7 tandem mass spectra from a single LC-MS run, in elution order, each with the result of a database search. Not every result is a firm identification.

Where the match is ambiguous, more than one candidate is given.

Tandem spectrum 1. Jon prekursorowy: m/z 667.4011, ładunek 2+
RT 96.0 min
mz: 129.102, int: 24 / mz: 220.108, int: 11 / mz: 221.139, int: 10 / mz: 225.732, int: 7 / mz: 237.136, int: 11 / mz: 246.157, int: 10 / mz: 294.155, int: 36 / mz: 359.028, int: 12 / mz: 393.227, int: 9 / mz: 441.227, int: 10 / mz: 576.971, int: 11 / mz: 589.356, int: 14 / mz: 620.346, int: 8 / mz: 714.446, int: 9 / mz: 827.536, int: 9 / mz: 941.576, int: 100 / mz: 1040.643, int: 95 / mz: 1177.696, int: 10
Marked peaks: 246.157 (y2 +AR); 714.446 (y6); 827.536 (y7 +L); 941.576 (y8 +N); 1040.643 (y9 +V); 1177.696 (y10 +H); 589.356 (y10++); 294.155 (b2 +(+57.02)-VH); 393.227 (b3 +V); 620.346 (b5 +NL); 129.102 (a1); 237.136 (internal HV)
ID: (+57.02)-VHVNLLLIEAR
Match probability: 0.45
Other contenders: (+57.02)-VHVNLLLLEAR (confidence 0.45)
The I/L forms fit the peaks equally well.

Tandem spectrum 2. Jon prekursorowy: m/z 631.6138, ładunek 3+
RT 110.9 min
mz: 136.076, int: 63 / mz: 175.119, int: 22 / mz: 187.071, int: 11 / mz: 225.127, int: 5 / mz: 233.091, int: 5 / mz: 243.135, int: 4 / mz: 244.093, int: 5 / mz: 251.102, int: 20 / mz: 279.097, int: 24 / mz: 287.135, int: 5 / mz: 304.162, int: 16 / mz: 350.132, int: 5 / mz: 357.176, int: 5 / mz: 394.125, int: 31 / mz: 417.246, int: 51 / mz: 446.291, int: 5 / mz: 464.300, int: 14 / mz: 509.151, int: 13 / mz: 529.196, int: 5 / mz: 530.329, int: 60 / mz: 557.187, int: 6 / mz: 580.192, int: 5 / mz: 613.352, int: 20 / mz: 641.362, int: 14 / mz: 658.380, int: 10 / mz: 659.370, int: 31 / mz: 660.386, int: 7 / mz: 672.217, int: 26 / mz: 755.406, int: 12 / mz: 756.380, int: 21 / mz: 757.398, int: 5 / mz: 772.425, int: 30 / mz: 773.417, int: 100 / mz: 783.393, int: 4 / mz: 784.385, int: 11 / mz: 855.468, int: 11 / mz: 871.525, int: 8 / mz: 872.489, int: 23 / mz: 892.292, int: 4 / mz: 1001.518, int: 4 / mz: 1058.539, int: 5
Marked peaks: 175.119 (y1 +R); 304.162 (y2 +E); 417.246 (y3 +L); 530.329 (y4 +L); 659.370 (y5 +Q(+0.98)); 773.417 (y6 +N); 872.489 (y7 +V); 1001.518 (y8 +E); 1058.539 (y9 +G); 279.097 (b2 +YD); 394.125 (b3 +D); 557.187 (b4 +Y); 672.217 (b5 +D); 892.292 (b7 +YG); 287.135 (y2-NH3); 641.362 (y5-H2O); 755.406 (y6-H2O); 756.380 (y6-NH3); 855.468 (y7-NH3); 251.102 (a2); 529.196 (a4); 187.071 (internal GE); 243.135 (internal Q(+0.98)L); 244.093 (internal NQ(+0.98)); 350.132 (internal YGE); 357.176 (internal NQ(+0.98)L); 509.151 (internal DDYD); 136.076 (immonium Y)
ID: YDDYDYGEVNQ(+0.98)LLER
Match probability: 0.55
Other contenders: YDDYDYGEVN(+0.98)QLLER (confidence 0.45)
The site of the modification is ambiguous.

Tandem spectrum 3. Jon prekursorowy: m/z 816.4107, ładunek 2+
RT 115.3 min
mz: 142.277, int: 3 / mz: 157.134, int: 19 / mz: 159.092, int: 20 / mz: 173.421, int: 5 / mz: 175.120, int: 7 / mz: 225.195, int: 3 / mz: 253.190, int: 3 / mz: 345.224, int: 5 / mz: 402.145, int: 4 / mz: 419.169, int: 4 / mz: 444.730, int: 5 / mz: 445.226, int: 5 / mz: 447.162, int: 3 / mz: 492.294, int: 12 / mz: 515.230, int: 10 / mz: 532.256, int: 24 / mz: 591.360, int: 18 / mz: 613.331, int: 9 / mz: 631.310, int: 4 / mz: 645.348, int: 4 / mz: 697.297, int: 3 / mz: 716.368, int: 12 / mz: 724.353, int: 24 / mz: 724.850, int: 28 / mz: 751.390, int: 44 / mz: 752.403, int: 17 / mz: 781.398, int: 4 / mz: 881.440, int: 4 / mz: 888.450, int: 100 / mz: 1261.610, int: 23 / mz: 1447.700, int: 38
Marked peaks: 175.120 (y1 +R); 345.224 (y3 +GI); 492.294 (y4 +F); 591.360 (y5 +V); 751.390 (y6 +C(+57.02)); 888.450 (y7 +H); 444.730 (y7++); 1261.610 (y10 +N(-17.03)YI); 631.310 (y10++); 1447.700 (y11 +W); 724.353 (y11++); 881.440 (b7); 157.134 (a2); 159.092 (immonium W); 724.850 (y11++ isotope)
ID: AIWN(-17.03)YIHC(+57.02)VFGIR
Match probability: 0.70
Other contenders: something unlisted (confidence 0.30)

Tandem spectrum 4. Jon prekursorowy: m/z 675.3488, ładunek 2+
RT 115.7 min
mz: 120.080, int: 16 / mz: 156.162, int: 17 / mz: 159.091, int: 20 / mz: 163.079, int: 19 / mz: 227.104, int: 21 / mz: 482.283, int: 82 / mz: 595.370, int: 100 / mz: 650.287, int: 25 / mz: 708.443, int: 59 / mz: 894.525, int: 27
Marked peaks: 482.283 (y4); 595.370 (y5 +L); 708.443 (y6 +L); 894.525 (y7 +W); 227.104 (internal PE); 159.091 (immonium W)
ID: GGDPEWLLGLHR
Match probability: 0.85
Other contenders: something unlisted (confidence 0.15)

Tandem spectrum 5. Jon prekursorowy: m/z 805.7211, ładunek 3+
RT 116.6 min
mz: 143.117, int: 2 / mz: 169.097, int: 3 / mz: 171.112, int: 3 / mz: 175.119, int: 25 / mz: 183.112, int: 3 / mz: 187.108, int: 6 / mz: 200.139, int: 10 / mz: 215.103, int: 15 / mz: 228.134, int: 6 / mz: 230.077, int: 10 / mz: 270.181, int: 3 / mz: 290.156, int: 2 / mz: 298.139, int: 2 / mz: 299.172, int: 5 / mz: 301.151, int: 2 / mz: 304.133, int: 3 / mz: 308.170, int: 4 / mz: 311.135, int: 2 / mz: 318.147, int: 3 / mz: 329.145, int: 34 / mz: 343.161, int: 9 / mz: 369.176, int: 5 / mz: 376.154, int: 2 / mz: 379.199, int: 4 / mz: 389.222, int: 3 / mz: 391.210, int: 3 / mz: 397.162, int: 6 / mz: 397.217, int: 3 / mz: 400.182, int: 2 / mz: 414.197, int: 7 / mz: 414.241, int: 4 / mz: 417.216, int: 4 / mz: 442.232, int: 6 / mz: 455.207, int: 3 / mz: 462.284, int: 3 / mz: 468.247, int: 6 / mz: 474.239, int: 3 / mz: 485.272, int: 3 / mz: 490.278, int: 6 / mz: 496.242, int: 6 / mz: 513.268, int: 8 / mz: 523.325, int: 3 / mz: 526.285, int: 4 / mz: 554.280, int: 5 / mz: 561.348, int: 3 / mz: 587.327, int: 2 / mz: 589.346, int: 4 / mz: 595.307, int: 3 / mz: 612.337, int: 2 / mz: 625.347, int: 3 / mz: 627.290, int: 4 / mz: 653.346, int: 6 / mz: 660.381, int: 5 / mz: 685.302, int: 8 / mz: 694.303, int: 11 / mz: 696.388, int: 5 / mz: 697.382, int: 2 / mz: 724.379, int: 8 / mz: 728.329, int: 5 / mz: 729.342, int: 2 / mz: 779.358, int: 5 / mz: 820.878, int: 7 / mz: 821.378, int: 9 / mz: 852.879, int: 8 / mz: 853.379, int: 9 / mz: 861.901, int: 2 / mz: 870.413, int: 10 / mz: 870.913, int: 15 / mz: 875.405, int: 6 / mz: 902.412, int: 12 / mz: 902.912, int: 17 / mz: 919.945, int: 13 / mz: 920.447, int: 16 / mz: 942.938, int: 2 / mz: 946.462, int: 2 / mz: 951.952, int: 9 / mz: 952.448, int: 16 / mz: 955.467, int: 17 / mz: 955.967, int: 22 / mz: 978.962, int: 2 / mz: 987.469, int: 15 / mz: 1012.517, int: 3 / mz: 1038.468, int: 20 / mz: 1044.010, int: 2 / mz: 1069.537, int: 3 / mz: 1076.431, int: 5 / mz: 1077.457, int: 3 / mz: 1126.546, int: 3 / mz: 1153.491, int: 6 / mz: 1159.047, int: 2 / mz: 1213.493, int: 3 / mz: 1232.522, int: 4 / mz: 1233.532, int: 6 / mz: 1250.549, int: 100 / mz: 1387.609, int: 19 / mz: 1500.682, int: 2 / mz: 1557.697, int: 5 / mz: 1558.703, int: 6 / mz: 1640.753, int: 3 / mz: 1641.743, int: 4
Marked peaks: 175.119 (y1 +R); 627.290 (y4 +SFW(+31.99)); 728.329 (y5 +T); 875.405 (y6 +F); 1038.468 (y7 +Y); 1153.491 (y8 +D); 1250.549 (y9 +P); 1387.609 (y10 +H); 694.303 (y10++); 1500.682 (y11 +L); 1557.697 (y12 +G); 779.358 (y12++); 852.879 (y13++ +M(+15.99)); 902.412 (y14++ +V); 951.952 (y15++ +V); 987.469 (y16++ +A); 1044.010 (y17++ +L); 215.103 (b2 +VD); 329.145 (b3 +N); 442.232 (b4 +L); 513.268 (b5 +A); 612.337 (b6 +V); 1232.522 (y9-H2O); 1233.532 (y9-NH3); 685.302 (y10-H2O++); 1640.753 (y13-CH4SO); 820.878 (y13-CH4SO++); 870.413 (y14-CH4SO++); 919.945 (y15-CH4SO++); 942.938 (y15-H2O++); 955.467 (y16-CH4SO++); 978.962 (y16-NH3++); 311.135 (b3-H2O); 496.242 (b5-NH3); 595.307 (b6-NH3); 187.108 (a2); 301.151 (a3); 485.272 (a5); 143.117 (internal AV-CO); 171.112 (internal AV); 200.139 (internal NL-CO); 228.134 (internal NL); 230.077 (internal DN); 270.181 (internal AVV); 299.172 (internal NLA); 304.133 (internal VM(+15.99)G); 308.170 (internal GLH); 318.147 (internal M(+15.99)GL); 343.161 (internal DNL); 414.197 (internal DNLA); 417.216 (internal AVVM(+15.99)); 455.207 (internal M(+15.99)GLH); 821.378 (y13-CH4SO++ isotope); 853.379 (y13++ isotope); 870.913 (y14-CH4SO++ isotope); 902.912 (y14++ isotope); 920.447 (y15-CH4SO++ isotope); 952.448 (y15++ isotope); 955.967 (y16-CH4SO++ isotope); 1558.703 (y12 isotope); 1641.743 (y13-CH4SO isotope)
ID: VDNLAVVM(+15.99)GLHPDYFTSFW(+31.99)R
Match probability: 0.90

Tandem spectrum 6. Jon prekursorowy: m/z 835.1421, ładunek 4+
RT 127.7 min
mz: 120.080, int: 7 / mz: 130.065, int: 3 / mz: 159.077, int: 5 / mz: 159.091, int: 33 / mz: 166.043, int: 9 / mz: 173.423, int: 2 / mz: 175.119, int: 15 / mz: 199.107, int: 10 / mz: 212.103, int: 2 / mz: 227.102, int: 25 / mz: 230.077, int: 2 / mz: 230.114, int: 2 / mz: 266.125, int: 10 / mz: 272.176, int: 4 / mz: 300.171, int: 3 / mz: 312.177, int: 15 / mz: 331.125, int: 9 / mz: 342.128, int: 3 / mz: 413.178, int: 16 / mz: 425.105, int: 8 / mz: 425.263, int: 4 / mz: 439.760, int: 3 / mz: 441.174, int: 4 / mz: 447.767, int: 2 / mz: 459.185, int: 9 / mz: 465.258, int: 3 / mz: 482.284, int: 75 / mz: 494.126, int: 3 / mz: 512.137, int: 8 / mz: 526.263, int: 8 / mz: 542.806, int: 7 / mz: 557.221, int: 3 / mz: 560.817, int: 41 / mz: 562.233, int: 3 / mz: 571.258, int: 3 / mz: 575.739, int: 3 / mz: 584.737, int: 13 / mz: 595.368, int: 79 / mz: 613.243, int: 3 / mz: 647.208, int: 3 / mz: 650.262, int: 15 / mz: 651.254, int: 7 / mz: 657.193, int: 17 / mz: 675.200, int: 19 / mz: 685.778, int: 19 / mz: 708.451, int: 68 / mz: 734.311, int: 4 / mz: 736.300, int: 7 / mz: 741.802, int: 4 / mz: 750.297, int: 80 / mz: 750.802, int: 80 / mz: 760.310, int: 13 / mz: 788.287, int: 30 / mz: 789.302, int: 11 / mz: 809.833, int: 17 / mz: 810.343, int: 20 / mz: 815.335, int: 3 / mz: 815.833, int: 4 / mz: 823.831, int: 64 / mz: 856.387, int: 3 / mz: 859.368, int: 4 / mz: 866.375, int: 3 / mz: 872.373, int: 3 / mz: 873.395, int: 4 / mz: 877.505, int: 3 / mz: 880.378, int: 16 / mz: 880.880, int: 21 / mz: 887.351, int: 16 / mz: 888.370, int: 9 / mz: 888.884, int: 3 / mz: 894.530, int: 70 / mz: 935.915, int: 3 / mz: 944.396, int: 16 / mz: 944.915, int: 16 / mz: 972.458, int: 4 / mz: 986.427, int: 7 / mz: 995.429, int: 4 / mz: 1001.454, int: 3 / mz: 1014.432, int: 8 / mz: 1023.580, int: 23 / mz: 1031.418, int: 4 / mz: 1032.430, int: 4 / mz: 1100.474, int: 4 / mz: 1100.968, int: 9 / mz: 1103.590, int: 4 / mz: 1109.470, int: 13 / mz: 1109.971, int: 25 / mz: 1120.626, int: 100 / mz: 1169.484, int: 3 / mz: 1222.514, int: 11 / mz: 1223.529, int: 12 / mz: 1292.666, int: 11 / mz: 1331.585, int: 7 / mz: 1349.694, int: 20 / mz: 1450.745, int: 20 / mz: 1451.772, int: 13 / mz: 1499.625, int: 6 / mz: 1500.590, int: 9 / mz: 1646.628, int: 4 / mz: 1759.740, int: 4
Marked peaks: -
ID: no peptide assigned

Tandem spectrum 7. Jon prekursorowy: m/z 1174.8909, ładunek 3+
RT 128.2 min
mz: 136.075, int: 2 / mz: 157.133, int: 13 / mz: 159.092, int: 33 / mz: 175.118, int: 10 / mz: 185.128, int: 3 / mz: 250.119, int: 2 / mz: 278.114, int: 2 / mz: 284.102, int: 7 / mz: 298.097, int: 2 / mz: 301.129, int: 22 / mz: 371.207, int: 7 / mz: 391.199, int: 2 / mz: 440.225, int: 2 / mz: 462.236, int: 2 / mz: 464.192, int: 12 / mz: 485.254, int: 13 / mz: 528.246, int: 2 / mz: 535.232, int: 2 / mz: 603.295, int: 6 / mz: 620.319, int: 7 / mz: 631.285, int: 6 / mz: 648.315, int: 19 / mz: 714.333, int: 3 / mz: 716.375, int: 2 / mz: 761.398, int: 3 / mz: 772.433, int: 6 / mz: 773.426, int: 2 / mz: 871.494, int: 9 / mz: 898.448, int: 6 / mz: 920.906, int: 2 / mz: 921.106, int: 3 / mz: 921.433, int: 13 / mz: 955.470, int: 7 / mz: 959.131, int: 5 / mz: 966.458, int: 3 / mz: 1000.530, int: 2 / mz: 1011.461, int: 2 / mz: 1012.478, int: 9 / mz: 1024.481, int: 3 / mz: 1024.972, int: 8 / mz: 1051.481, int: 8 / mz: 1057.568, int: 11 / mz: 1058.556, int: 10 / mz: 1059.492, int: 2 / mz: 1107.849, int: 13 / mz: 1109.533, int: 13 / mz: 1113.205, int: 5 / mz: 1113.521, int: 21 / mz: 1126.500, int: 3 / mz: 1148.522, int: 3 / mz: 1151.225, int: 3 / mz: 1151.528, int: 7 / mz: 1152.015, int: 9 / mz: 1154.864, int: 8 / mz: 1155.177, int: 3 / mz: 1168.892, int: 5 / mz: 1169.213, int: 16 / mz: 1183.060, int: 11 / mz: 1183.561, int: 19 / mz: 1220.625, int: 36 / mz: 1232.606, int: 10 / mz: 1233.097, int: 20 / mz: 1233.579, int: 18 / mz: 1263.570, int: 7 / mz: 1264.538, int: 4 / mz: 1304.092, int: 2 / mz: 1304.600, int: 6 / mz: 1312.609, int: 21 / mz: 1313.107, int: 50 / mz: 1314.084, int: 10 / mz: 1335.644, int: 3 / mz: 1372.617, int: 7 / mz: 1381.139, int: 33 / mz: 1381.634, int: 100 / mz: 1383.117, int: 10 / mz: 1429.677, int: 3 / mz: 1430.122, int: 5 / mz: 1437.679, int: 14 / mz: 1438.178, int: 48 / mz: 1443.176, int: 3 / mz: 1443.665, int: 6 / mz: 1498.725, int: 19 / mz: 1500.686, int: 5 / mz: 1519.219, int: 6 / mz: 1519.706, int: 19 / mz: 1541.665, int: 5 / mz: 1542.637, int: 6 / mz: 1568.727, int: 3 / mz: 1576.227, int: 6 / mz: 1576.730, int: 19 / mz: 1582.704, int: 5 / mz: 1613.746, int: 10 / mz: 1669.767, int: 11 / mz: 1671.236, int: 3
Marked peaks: 175.118 (y1 +R); 772.433 (y6); 871.494 (y7 +V); 1000.530 (y8 +E); 1057.568 (y9 +G); 1220.625 (y10 +Y); 1335.644 (y11 +D); 1498.725 (y12 +Y); 1613.746 (y13 +D); 1024.481 (y16++ +RYD); 1109.533 (y18++ +GI); 1183.060 (y19++ +F); 1232.606 (y20++ +V); 1312.609 (y21++ +C(+57.02)); 1381.139 (y22++ +H); 1437.679 (y23++ +I); 1519.219 (y24++ +Y); 1576.227 (y25++ +N); 185.128 (b2 +AI); 371.207 (b3 +W); 485.254 (b4 +N); 648.315 (b5 +Y); 761.398 (b6 +I); 898.448 (b7 +H); 1304.600 (b10 +C(+57.02)VF); 1012.478 (b16++); 1151.528 (b18++ +YD); 1304.092 (y21-NH3++); 1372.617 (y22-NH3++); 631.285 (b5-NH3); 157.133 (a2); 620.319 (a5); 1168.892 (prec-NH3+++); 391.199 (internal NYI); 464.192 (internal WNY); 136.075 (immonium Y); 159.092 (immonium W); 1183.561 (y19++ isotope); 1233.097 (y20++ isotope); 1313.107 (y21++ isotope); 1381.634 (y22++ isotope); 1438.178 (y23++ isotope); 1576.730 (y25++ isotope)
ID: AIWNYIHC(+57.02)VFGIRYDDYDYGEVNQLLER isolated at M+1
Match probability: 0.99

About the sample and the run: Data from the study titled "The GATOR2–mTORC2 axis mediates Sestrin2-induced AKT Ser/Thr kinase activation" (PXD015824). Taxonomy: Homo sapiens. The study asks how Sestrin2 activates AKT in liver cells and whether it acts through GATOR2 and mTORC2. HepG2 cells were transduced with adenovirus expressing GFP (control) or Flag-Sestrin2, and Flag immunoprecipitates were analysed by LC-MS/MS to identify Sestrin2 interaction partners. Sample details: strain: HepG2; material: cell lysate; extract: anti-Flag pull-down; time: 24 h after adenovirus. The enzyme used for digestion was trypsin. Mass spectrometer: Orbitrap Fusion. Fragmentation method: HCD.